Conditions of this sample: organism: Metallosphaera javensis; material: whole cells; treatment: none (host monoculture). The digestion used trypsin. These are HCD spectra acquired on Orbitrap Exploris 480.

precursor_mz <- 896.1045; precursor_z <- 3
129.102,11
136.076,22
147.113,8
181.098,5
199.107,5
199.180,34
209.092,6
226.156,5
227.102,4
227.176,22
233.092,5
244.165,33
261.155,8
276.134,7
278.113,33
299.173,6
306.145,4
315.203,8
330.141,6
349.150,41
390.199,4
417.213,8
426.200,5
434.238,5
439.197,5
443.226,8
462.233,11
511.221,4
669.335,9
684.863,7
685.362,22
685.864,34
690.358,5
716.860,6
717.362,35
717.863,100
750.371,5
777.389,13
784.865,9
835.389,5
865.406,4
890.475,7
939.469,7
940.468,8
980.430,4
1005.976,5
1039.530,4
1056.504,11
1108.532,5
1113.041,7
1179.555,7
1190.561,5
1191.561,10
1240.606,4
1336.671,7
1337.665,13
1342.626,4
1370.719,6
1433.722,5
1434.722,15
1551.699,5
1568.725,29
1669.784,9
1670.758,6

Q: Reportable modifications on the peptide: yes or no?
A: None.

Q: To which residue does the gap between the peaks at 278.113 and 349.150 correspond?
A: That is a gap of 71.037, so it matches alanine (A) (residue mass 71.037).

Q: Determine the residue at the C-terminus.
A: K (lysine).

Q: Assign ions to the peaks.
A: 147.113 -> y1 +K | 261.155 -> y2 +N | 390.199 -> y3 +E | 750.371 -> y6 +FNV | 865.406 -> y7 +D | 980.430 -> y8 +D | 1108.532 -> y9 +K | 1179.555 -> y10 +A | 1342.626 -> y11 +Y | 1568.725 -> y13 +PE | 784.865 -> y13++ | 1669.784 -> y14 +T | 835.389 -> y14++ | 1005.976 -> y18++ | 1056.504 -> y19++ +T | 1113.041 -> y20++ +I | 278.113 -> b2 +YN | 349.150 -> b3 +A | 462.233 -> b4 +L | 129.102 -> y1-H2O | 1551.699 -> y13-NH3 | 434.238 -> a4 | 299.173 -> internal-NAL | 330.141 -> internal-TGGN | 136.076 -> imm. Y

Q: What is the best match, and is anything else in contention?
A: YNALITGGNITPEYAKDDFNVENK [99%]

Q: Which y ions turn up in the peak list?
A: y1, y2, y3, y6, y7, y8, y9, y10, y11, y13, y14, y18, y19 and y20.

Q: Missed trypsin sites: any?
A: Yes; the enzyme missed 1, after K16.

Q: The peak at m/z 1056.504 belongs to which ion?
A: m/z 1056.504 is due to y19++, that is, the last 19 residues (TGGNITPEYAKDDFNVENK), charge 2+.

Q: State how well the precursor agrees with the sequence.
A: A theoretical m/z of 896.1047 puts the error at -0.2 ppm.